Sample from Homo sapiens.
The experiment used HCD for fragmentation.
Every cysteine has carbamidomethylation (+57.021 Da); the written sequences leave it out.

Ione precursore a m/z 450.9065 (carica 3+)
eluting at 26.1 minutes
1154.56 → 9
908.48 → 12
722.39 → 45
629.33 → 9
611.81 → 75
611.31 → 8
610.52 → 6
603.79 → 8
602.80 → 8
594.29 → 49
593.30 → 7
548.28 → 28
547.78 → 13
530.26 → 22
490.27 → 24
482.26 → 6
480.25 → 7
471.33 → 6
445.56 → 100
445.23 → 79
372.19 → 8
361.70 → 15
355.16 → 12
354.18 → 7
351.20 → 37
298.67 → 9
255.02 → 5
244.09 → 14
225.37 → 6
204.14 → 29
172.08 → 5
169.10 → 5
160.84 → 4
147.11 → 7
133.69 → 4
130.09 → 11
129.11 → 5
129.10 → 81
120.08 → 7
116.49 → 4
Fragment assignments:
F immonium: 120.08
y1-H2O: 129.10
y1-NH3: 130.09
y1: 147.11
b2-NH3: 169.10
y2: 204.14
internal-NE: 244.09
y3: 351.20
b4-H2O: 354.18
b4-NH3: 355.16
y6++: 361.70
b4: 372.19
prec-NH3+++: 445.23
prec-NH3+++ isotope: 445.56
y4: 480.25
y9++: 490.27
y10++: 547.78
y5: 594.29
b12++: 602.80
y12++: 611.81
b7: 629.33
y6: 722.39
y8: 908.48
Likeliest peptide: KGADASVKNEFGK (prob. 99%)
PTMs: none
Elemental formula: C58H95N17O20
Monoisotopic mass: 1349.6939 Da
Error: +2.8 ppm
Matched intensity: 82%
Bonds covered: 10 of 12
Source protein: Fibronectin type 3 and ankyrin repeat domains protein 1 (FANK1, Q8TC84)
Residues whose order the peaks leave open: G2-A3, S6-V7